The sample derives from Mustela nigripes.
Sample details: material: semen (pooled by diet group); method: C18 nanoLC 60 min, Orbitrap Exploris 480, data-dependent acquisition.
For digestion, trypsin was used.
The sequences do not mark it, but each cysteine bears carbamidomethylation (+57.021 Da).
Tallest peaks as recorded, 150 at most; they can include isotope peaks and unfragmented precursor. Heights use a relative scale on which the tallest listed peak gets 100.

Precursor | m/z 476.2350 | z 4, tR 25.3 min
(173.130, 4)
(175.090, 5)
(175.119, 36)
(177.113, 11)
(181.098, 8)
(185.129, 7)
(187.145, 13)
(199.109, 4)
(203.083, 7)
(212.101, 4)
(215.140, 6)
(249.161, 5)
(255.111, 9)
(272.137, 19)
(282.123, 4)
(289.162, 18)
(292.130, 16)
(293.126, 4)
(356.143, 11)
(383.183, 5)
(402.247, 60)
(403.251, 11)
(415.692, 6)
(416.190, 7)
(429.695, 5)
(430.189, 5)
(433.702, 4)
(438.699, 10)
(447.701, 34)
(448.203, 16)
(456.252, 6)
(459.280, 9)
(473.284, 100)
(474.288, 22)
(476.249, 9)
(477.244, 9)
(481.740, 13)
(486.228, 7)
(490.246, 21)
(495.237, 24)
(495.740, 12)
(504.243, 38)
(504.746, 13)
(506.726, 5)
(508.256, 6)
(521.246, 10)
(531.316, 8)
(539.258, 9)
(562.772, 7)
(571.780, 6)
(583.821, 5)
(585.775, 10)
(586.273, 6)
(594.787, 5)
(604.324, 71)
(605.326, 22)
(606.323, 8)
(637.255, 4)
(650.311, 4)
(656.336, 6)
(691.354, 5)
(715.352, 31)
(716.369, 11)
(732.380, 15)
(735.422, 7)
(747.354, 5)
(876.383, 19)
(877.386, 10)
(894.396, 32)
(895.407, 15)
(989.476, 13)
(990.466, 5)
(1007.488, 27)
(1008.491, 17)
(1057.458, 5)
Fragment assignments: y4 (473.284) | y5 (604.324) | y3 (402.247) | b9(2+) (504.243) | y1 (175.119) | b8(2+) (447.701) | b8 (894.396) | y6-17 (715.352) | b9 (1007.488) | b9-18(2+) (495.237) | y5 isotope (605.326) | y4 isotope (474.288) | b8-18 (876.383) | y2-17 (272.137) | y2 (289.162) | b9 isotope (1008.491) | internal YQ (292.130) | b8(2+) isotope (448.203) | b8 isotope (895.407) | y6 (732.380) | b9-18 (989.476) | b9(2+) isotope (504.746) | b9-18(2+) isotope (495.740) | y3 isotope (403.251) | internal PEE (356.143) | b10(2+) (585.775) | b8-18(2+) (438.699) | b8-18 isotope (877.386) | b5-18 (521.246) | b5 (539.258) | internal MA (203.083) | internal AL (185.129) | y4-17 (456.252) | b10(2+) isotope (586.273) | internal MA-28 (175.090) | b7(2+) (383.183)
Leading candidate: EKGHSPEEIYQMALNR, very strong, 99%
PTMs: none
Molecular formula: C81H128N24O27S
Error: +0.4 ppm
Matched intensity: 74%
Bond coverage: 10 of 15
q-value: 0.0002